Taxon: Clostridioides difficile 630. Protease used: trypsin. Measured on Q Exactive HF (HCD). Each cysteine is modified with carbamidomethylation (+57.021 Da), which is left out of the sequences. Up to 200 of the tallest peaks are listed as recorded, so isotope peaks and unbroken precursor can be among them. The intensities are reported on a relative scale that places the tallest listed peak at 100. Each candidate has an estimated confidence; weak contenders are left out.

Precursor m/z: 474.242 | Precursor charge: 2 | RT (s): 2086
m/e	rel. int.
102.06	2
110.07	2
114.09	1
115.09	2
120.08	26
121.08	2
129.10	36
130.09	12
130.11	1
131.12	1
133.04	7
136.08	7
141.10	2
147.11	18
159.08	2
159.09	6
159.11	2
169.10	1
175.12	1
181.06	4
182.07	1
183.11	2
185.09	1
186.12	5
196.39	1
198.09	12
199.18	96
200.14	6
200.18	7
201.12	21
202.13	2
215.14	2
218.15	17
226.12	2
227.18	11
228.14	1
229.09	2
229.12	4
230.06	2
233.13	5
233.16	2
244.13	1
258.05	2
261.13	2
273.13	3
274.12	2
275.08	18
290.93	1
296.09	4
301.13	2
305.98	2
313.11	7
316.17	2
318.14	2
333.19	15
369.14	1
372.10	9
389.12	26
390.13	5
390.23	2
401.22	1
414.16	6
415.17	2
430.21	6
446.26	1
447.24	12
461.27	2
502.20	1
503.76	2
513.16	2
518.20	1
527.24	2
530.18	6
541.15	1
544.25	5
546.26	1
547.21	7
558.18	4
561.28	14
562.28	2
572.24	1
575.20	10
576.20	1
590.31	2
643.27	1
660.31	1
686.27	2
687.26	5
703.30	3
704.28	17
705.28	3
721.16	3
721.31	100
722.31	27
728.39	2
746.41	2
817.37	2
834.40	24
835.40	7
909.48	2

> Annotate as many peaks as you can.
147.11  y1 +K
333.19  y2 +W
447.24  y3 +N
561.28  y4 +N
721.31  y5 +C
834.40  y6 +I
227.18  b2 +LI
129.10  y1-H2O
130.09  y1-NH3
316.17  y2-NH3
430.21  y3-NH3
544.25  y4-NH3
704.28  y5-NH3
817.37  y6-NH3
199.18  a2
229.09  NN internal
273.13  NW-CO internal
274.12  IC internal
275.08  CN internal
301.13  NW internal
389.12  CNN internal
575.20  CNNW internal
133.04  C(cam) immonium
159.09  W immonium
130.11  y1-H2O M+1
200.18  a2 M+1
390.13  CNN internal M+1
562.28  y4 M+1
576.20  CNNW internal M+1
705.28  y5-NH3 M+1
722.31  y5 M+1
835.40  y6 M+1

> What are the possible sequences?
LICNNWK (confidence 0.99)